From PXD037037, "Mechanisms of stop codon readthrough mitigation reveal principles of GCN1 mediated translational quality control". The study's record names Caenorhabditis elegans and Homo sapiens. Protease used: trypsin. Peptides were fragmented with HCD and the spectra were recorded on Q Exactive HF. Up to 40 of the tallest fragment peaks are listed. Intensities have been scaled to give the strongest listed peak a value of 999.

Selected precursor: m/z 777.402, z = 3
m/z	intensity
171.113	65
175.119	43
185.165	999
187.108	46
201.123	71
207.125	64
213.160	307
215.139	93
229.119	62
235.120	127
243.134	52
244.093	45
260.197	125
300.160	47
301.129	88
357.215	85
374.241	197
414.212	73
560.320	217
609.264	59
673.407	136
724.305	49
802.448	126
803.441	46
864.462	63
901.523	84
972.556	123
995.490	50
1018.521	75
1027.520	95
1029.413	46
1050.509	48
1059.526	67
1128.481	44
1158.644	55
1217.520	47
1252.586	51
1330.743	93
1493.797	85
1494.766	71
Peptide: VIEGGM[Oxidation]PHYTASVAVELWNLK
Match confidence: 99%
Alternatives: none
Calculated monoisotopic mass: 2329.1777 Da
Bonds covered: 12 of 20
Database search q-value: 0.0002
Protein: Histidine acid phosphatase (pho-14, O17373)
Species: Caenorhabditis elegans
Precursor neutral mass: 2329.184 Da
Peaks accounted for:
- a(2)+, 185.165
- b(2)+, 213.160
- y(4)+, 560.320
- y(3)+, 374.241
- y(5)+, 673.407
- internal PH, 235.120
- y(6)+, 802.448
- y(2)+, 260.197
- y(8)+, 972.556
- y(19)-CH4SO++, 1027.520
- internal IE-CO, 215.139
- y(12)+, 1330.743
- internal HY, 301.129
- y(13)+, 1493.797
- y(3)-NH3+, 357.215
- y(7)+, 901.523
- internal LWN, 414.212
- internal VE-CO, 201.123
- y(19)++, 1059.526
- internal VA, 171.113
- internal PH-CO, 207.125
- y(15)++, 864.462
- internal VE, 229.119
- y(10)+, 1158.644
- internal IE, 243.134
- y(19)-H2O++, 1050.509
- internal SV, 187.108
- internal EGG, 244.093